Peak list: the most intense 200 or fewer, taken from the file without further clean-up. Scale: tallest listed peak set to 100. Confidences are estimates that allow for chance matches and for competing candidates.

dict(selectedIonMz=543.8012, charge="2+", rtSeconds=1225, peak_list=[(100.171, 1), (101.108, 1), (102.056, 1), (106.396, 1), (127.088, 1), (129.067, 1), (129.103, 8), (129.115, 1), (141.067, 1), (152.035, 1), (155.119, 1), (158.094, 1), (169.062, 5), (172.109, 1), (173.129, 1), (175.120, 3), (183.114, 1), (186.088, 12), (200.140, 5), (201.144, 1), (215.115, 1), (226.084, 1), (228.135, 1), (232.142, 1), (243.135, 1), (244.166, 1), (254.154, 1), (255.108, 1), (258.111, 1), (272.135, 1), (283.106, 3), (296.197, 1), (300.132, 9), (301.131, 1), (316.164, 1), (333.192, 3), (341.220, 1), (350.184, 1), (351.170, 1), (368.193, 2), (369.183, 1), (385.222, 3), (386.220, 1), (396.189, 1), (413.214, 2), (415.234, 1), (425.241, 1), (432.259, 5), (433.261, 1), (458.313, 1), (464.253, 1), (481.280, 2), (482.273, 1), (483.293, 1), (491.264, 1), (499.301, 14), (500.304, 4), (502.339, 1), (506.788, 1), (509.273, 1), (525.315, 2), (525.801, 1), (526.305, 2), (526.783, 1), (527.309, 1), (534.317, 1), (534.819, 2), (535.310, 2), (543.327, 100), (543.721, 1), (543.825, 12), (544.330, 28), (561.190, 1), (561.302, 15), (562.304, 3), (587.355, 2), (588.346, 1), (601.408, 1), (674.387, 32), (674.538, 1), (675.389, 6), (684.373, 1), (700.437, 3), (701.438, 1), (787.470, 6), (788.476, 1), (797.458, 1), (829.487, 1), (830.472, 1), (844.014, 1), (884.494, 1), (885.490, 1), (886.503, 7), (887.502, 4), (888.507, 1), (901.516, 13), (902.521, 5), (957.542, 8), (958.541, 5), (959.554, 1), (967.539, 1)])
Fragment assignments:
* 102.056 = imm. E
* 129.115 = imm. R
* 158.094 = a(2)
* 169.062 = b(2)-NH3
* 175.120 = y(1)
* 186.088 = b(2)
* 215.115 = y(2)-NH3
* 228.135 = int NI
* 232.142 = y(2)
* 243.135 = int IE
* 272.135 = a(3)
* 283.106 = b(3)-NH3
* 300.132 = b(3)
* 316.164 = y(3)-NH3
* 333.192 = y(3)
* 341.220 = int NII
* 385.222 = a(4)
* 396.189 = b(4)-NH3
* 413.214 = b(4)
* 415.234 = y(4)-NH3
* 432.259 = y(4)
* 433.261 = y(4) isotope
* 509.273 = b(5)-NH3
* 526.305 = b(5)
* 527.309 = b(5) isotope
* 561.302 = y(5)
* 562.304 = y(5) isotope
* 674.387 = y(6)
* 675.389 = y(6) isotope
* 787.470 = y(7)
* 788.476 = y(7) isotope
* 884.494 = y(8)-NH3
* 885.490 = y(8)-NH3 isotope
* 901.516 = y(8)
* 902.521 = y(8) isotope
Leading candidate: GQNIIEVTGR
Probability: 99%
Modified residues: none
Elemental formula: C45H79N15O16
Precursor error: +4.5 ppm
Bond coverage: 8 of 9
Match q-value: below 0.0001
Protein: Flagellar assembly protein T C-terminal domain-containing protein (C3Y92_02575, A0A4P6HGC6)
Protein positions: 228-237
Precursor neutral mass: 1085.588 Da
Order taken from the database: G1-Q2
Further peaks fit a co-eluting peptide: KAGELEAVLR/2 at m/z 543.32, with b(2) 200.140, y(4) 458.313, y(5) 587.355, y(6) 700.437, y(7) 829.487, y(8) 886.503, y(9) 957.542

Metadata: Sample details: material: cells; genotype: wild type; treatment: electron donor: methanol; dose: 20 mM; medium: sulfate basal medium with cobalt and vitamin B12; time: mid-exponential phase. The enzyme used for digestion was trypsin. Note that the data were acquired on Orbitrap Exploris 480 with HCD fragmentation.